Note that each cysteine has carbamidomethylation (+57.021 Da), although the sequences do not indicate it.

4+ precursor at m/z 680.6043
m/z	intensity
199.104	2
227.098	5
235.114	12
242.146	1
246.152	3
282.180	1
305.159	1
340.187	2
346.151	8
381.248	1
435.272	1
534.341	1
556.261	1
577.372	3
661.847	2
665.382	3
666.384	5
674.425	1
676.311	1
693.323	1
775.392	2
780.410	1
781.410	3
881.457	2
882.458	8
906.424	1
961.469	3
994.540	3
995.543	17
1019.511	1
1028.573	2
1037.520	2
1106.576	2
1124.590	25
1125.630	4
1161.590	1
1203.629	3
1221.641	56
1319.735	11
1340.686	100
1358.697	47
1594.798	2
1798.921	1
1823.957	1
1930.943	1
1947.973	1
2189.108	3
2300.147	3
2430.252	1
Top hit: no confident match

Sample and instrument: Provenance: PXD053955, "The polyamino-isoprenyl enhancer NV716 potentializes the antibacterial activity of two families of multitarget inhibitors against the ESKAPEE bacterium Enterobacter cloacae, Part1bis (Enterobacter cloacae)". The biological material was derived from Enterobacter cloacae. The sample: strain: ATCC 23355; material: cell lysate; extract: streptavidin enrichment of click-labelled proteins. Proteins were cut into peptides with trypsin. Instrument | Q Exactive Plus. Processing: isotope clusters collapsed and converted to charge 1; other peaks left as measured.